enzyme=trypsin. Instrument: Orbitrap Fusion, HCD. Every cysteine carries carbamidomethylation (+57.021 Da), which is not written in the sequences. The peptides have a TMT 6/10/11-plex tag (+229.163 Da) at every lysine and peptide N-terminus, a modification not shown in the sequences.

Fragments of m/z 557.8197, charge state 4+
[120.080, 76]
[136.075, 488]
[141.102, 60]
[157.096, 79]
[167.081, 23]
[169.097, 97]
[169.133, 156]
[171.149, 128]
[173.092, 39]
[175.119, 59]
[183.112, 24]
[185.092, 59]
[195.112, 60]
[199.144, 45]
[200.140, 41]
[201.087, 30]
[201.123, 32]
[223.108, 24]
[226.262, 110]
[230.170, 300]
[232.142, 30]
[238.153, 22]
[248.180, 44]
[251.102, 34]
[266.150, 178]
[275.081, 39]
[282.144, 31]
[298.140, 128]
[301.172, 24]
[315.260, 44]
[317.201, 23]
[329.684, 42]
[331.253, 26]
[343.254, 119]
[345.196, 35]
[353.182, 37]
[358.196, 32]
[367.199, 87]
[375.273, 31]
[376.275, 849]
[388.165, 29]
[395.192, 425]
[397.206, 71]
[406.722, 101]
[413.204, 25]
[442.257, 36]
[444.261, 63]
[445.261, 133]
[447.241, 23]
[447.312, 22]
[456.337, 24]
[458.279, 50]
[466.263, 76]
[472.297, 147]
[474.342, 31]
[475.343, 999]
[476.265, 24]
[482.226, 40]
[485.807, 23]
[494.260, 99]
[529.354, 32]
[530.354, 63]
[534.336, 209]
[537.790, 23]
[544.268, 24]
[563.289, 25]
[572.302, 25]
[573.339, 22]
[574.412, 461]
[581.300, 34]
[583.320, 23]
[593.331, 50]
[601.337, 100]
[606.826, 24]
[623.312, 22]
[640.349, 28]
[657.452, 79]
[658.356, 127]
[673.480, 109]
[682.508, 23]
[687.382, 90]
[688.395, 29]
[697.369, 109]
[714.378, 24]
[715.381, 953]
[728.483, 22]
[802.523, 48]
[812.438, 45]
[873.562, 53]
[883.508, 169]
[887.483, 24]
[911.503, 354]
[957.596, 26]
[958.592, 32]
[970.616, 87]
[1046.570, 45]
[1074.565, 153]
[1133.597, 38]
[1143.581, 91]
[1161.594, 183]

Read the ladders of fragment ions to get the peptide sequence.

Precursor (4+) at m/z 557.8197: neutral mass 2227.250 Da.

The y-ion series, read from the C-terminus, with a start of 19.018 (water plus a proton):
y1 376.275: +357.257 = K(+229.16)
y2 475.343: +99.068 = V
y3 574.412: +99.069 = V
y4 673.480: +99.068 = V
y5 802.523: +129.043 = E
y6 873.562: +71.039 = A
y7 970.616: +97.054 = P
From the final y ion to the whole peptide (MH+): 1257.64 = a stretch of undetermined residues

From a start of one proton (1.007), the b ions read from the N-terminal end:
b1 343.254: +342.247 = L/I with the terminal +229.16
b2 472.297: +129.043 = E
b3 601.337: +129.040 = E
b4 658.356: +57.019 = G
b5 715.381: +57.025 = G
b6 812.438: +97.057 = P
b7 911.503: +99.065 = V
b8 1074.565: +163.062 = Y
b9 1161.594: +87.029 = S

From b 1161.594, y 970.616 and the neutral mass: 97.05 = P

matched_peptide = LEEGGPVYSPPAEVVVK; calculated_mass = 2227.251 Da. The masses do not tell L from I, so that choice is not read from the ladders.

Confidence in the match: 0.99
Identified fragments: 136.075 = Imm-Y, 141.102 = PA-CO internal, 157.096 = SP-CO internal, 167.081 = SP-H2O internal, 169.097 = PA internal, 171.149 = VV-CO internal, 173.092 = AE-CO internal, 185.092 = SP internal, 195.112 = PP internal, 199.144 = VV internal, 201.087 = AE internal, 223.108 = YS-CO internal, 230.170 = intact tag, 251.102 = YS internal, 266.150 = PPA internal, 282.144 = SPP internal, 298.140 = PAE internal, 315.260 = a1, 343.254 = b1, 353.182 = SPPA internal, 376.275 = y1, 395.192 = PPAE internal, 397.206 = PAEV internal, 472.297 = b2, 475.343 = y2, 485.807 = y7(2+), 494.260 = PPAEV internal, 534.336 = y8(2+), 573.339 = a3, 574.412 = y3, 593.331 = PPAEVV internal, 601.337 = b3, 640.349 = b4-H2O, 658.356 = b4, 673.480 = y4, 687.382 = a5, 697.369 = b5-H2O, 715.381 = b5, 802.523 = y5, 812.438 = b6, 873.562 = y6, 883.508 = a7, 911.503 = b7, 970.616 = y7, 1046.570 = a8, 1074.565 = b8, 1133.597 = a9, 1143.581 = b9-H2O, 1161.594 = b9